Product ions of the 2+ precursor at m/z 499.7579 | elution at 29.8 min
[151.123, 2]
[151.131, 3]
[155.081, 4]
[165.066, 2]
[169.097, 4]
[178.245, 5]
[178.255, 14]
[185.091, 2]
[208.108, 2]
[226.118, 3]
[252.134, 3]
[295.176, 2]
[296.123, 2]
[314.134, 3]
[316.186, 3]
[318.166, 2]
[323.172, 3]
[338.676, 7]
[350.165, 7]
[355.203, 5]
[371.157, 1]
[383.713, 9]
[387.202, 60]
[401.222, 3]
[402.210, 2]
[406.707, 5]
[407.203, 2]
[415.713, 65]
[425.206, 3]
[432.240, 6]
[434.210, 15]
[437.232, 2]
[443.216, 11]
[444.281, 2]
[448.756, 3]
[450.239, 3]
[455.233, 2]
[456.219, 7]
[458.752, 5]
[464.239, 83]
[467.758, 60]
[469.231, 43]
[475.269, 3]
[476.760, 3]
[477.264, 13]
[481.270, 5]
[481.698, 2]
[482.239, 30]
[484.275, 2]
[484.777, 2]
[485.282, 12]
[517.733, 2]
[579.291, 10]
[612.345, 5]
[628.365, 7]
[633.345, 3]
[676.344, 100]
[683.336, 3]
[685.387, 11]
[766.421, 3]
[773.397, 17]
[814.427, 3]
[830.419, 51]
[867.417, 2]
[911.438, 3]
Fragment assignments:
m/z 155.081: PG internal
m/z 169.097: b2
m/z 208.108: b3-H2O
m/z 226.118: b3
m/z 252.134: PGP internal
m/z 295.176: a4
m/z 323.172: b4
m/z 338.676: y6++
m/z 355.203: y7-CH4SO++
m/z 383.713: y8-CH4SO++
m/z 387.202: y7++
m/z 402.210: b5-H2O
m/z 406.707: y8-H2O++
m/z 407.203: y8-NH3++
m/z 415.713: y8++
m/z 425.206: b9-H2O++
m/z 432.240: y9-CH4SO++
m/z 434.210: b9++
m/z 455.233: y9-H2O++
m/z 464.239: y9++
m/z 467.758: p-CH4SO++
m/z 579.291: y5
m/z 612.345: y6-CH4SO
m/z 633.345: b7
m/z 676.344: y6
m/z 766.421: y8-CH4SO
m/z 773.397: y7
m/z 830.419: y8
m/z 867.417: b9
Best hit: APGPPGRSM(ox)L
How sure: very strong
PTMs: oxidation on M9; Chemical formula: C42H71N13O13S; Calculated mass: 997.5015 Da; Share of listed intensity explained: 70%; Protein match: Ribonucleoprotein PTB-binding 1 (RAVER1, Q8IY67); Neutral mass: 997.501 Da; Residues whose order the peaks leave open: G6-R7, S8-M9

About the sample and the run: This sample is of Homo sapiens origin. Sample conditions: strain: JY cell line. Was there a digestion step? No, the peptides were measured without protease treatment. Fragmentation = CID.